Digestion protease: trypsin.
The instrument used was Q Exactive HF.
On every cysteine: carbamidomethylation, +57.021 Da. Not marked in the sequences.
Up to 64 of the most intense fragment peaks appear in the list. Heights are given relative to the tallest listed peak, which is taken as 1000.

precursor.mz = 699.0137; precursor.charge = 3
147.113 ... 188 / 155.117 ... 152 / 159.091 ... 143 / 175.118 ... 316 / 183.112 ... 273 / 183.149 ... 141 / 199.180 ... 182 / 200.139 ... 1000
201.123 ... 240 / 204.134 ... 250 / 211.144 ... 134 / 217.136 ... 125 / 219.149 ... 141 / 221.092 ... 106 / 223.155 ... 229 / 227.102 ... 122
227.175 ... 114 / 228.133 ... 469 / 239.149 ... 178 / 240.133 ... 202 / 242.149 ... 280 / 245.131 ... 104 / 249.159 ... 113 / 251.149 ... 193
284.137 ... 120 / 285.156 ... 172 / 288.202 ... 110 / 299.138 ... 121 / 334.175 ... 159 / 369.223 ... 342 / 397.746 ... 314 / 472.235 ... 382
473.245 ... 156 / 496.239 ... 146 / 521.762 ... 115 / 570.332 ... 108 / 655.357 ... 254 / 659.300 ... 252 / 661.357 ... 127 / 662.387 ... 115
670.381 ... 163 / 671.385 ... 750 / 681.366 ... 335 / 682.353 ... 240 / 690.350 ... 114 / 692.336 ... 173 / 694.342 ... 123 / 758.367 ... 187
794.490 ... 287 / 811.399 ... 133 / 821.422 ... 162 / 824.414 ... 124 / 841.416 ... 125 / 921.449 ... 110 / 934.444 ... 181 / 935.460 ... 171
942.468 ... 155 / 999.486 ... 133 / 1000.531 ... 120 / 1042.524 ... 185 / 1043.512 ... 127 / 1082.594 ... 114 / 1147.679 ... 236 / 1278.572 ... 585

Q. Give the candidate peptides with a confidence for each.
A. NLGYIQKPEMYVYYEGK
Estimated confidence: 99%

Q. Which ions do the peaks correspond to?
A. 200.14 is a2, 1278.57 is y10, 228.13 is b2, 659.30 is y5, 204.13 is y2, 147.11 is y1, 758.37 is y6, 934.44 is y15++, 285.16 is b3, 334.18 is int LGY, 496.24 is y4, 824.41 is y13++, 921.45 is y7

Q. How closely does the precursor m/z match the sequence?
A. The theoretical value, m/z 699.0117, yields a relative error of +2.9 ppm.

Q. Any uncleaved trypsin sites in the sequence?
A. None were missed.

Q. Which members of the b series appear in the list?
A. b2 and b3.

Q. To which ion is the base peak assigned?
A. m/z 200.139 = a2; the first 2 residues (NL), charge 1+, minus CO.